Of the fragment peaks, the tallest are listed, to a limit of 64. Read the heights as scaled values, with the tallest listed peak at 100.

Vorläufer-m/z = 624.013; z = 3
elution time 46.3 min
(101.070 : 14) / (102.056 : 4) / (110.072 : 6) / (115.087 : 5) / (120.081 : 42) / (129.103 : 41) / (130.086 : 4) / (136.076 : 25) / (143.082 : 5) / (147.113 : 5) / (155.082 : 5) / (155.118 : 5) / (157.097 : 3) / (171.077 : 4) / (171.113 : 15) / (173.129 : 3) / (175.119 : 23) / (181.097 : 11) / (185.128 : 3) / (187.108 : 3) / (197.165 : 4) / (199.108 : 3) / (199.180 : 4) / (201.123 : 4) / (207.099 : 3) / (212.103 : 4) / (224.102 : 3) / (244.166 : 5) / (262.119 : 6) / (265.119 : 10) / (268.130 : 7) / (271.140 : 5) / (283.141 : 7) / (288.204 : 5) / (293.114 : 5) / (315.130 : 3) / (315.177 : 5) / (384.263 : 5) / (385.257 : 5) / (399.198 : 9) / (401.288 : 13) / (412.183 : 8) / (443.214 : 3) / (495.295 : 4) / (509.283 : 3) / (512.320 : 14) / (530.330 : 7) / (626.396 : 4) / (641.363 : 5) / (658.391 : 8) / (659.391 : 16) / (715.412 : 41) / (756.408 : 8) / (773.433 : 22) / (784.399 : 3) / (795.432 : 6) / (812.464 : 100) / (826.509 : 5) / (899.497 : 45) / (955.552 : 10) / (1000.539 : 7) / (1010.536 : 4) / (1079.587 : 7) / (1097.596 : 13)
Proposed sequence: KLAAQFNPTSPGQELLR - 99%
Modified residues: none; Elemental formula: C83H136N24O25; Theoretical neutral mass: 1869.0108 Da; Intensity explained: 71%; From protein: ABC3 transporter permease protein domain-containing protein (HMPREF9195_02081, A0AA87NNP9); Observed mass: 1869.017 Da; Residues whose order the peaks leave open: K1-A4
Matched peaks: imm Q = 101.070 | imm E = 102.056 | internal AA-CO = 115.087 | imm F = 120.081 | internal AA = 143.082 | internal PG = 155.082 | internal PT-CO = 171.113 | y1 = 175.119 | internal PT-H2O = 181.097 | internal LA = 185.128 | internal PT = 199.108 | internal NP = 212.103 | internal FN = 262.119 | internal AAQ = 271.140 | internal PGQ = 283.141 | y2 = 288.204 | internal GQE = 315.130 | b4 = 384.263 | y3 = 401.288 | internal PGQE = 412.183 | b5-NH3 = 495.295 | b5 = 512.320 | y4 = 530.330 | y5-NH3 = 641.363 | y5 = 658.391 | b6 = 659.391 | y6 = 715.412 | b7-NH3 = 756.408 | b7 = 773.433 | y7-NH3 = 795.432 | y7 = 812.464 | y8 = 899.497 | y9 = 1000.539 | y10-H2O = 1079.587 | y10 = 1097.596

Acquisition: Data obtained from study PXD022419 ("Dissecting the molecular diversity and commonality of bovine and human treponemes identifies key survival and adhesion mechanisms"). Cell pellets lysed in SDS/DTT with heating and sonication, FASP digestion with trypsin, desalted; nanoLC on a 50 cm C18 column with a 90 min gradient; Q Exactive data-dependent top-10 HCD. Experimental condition: material: cell pellet. The digest was prepared with trypsin. Instrument for these spectra: Q Exactive.